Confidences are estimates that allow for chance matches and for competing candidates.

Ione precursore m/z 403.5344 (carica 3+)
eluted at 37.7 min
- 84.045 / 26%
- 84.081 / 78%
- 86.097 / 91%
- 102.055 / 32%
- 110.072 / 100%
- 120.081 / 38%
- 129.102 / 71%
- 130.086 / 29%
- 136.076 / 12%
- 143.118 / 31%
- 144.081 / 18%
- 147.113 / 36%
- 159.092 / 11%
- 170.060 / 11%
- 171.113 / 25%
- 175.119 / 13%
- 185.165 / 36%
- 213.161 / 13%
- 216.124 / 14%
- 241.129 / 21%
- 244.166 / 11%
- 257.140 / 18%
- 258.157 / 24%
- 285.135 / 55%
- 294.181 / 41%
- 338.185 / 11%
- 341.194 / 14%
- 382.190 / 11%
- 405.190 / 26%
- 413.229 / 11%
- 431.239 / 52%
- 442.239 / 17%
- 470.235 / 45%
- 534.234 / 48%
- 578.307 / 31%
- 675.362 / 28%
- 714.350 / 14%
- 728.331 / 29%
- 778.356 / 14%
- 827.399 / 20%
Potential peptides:
1. TRM(+15.99)EPFHFK	0.99
PTMs: oxidation on M3 | Calculated mass: 1207.5808 Da | Mass error: +0.5 ppm | Share of listed intensity explained: 71% | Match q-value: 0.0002 | Species: Homo sapiens | Measured neutral mass: 1207.581 Da
What each peak is: 84.045 -> E-18 immonium; 84.081 -> K-17 immonium; 102.055 -> E immonium; 110.072 -> H immonium; 120.081 -> F immonium; 129.102 -> y1-18; 130.086 -> y1-17; 147.113 -> y1; 216.124 -> y3^2; 241.129 -> b2-17; 257.140 -> int FH-28; 258.157 -> b2; 285.135 -> int FH; 294.181 -> y2; 338.185 -> y5^2; 341.194 -> b3-64; 382.190 -> int PFH; 405.190 -> b3; 413.229 -> y3-18; 431.239 -> y3; 470.235 -> b4-64; 534.234 -> b4; 578.307 -> y4; 675.362 -> y5; 778.356 -> b6

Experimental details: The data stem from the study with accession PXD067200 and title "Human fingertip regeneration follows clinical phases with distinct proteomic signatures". The sample was obtained from Homo sapiens. The sample: material: wound fluid; clinical group: fingertip amputation wound; treatment: silicone finger cap. Proteins were cut into peptides with trypsin. Acquired on Q Exactive HF.